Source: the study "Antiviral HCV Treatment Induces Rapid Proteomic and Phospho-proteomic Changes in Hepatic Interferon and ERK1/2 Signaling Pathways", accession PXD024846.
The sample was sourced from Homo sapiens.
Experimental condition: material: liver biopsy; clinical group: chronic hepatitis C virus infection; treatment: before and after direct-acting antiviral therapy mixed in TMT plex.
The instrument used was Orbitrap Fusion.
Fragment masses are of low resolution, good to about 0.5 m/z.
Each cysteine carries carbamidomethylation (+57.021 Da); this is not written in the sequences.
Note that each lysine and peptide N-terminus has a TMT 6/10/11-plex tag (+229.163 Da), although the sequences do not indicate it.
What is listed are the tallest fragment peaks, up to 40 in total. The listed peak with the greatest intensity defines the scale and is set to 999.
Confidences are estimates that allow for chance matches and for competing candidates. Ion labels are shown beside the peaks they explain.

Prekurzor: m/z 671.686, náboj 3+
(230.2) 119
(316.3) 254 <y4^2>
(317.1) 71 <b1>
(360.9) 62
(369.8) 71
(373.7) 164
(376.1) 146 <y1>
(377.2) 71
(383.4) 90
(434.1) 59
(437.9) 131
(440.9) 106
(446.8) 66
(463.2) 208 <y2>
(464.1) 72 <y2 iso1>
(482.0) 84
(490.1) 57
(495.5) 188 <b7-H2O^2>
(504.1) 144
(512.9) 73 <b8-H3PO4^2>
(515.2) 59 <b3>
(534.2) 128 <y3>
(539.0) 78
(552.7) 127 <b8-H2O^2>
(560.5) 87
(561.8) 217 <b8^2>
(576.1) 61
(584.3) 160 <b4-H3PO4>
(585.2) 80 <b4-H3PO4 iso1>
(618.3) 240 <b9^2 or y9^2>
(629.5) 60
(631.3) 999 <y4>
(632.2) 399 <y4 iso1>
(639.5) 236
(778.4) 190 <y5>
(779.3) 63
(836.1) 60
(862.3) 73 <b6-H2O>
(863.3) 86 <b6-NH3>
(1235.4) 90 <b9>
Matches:
- SPTS[+79.9663]PTQNLFPASK (55%)
- SPTSPT[+79.9663]QNLFPASK (35%)
These differ only in where the modification sits.
Species: Homo sapiens
Measured neutral mass: 2012.036 Da